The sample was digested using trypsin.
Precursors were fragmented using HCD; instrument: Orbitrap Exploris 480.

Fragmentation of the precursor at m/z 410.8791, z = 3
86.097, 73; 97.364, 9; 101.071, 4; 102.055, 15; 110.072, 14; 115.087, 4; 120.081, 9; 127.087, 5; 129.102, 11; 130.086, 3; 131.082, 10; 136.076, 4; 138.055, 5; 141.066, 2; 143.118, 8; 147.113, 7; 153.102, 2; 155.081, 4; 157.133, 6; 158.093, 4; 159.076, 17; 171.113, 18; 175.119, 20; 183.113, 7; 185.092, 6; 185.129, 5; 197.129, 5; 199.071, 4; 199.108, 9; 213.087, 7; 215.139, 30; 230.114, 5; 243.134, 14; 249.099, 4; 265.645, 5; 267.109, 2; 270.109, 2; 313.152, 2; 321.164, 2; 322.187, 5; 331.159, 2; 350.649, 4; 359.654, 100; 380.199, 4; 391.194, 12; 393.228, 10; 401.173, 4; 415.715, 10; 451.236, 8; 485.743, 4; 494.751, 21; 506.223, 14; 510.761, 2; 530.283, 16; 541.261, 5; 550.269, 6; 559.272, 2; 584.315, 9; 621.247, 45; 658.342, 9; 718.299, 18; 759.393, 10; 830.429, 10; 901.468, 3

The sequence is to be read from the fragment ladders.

With a charge of 3+, the precursor at m/z 410.8791 amounts to 1229.615 Da as a neutral molecule.

From the C-terminus, the y series, with water plus one proton (19.018) as its origin:
y1 175.119: +156.101 = R
y2 322.187: +147.068 = F
y3 393.228: +71.041 = A
y4 530.283: +137.055 = H
y5 658.342: +128.059 = Q
y6 759.393: +101.051 = T
y7 830.429: +71.036 = A
y8 901.468: +71.039 = A
Taking the last y ion from MH+ leaves 329.15 = an open gap

Putting the steps together: [gap 329.15]AATQHAFR. This is not a full sequence.

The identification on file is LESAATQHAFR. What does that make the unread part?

Gap 329.15 -> LES (329.159)
Whole peptide: calculated 1229.615 Da, measured 1229.615.

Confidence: secure
Fragment annotation:
86.10 imm. L/I
215.14 a2
494.75 y9^2
175.12 y1
159.08 SA internal
530.28 y4
102.06 imm. E
110.07 imm. H
243.13 b2
759.39 y6
415.72 y7^2
393.23 y3
830.43 y7
131.08 SA-28 internal
120.08 imm. F
658.34 y5
451.24 y8^2
550.27 y10-18^2
230.11 TQ internal
265.65 y4^2
322.19 y2
158.09 y1-17
101.07 imm. Q
485.74 y9-18^2
380.20 y6^2
901.47 y8
321.16 y5-17^2
559.27 y10^2
331.16 SAAT internal
141.07 SA-18 internal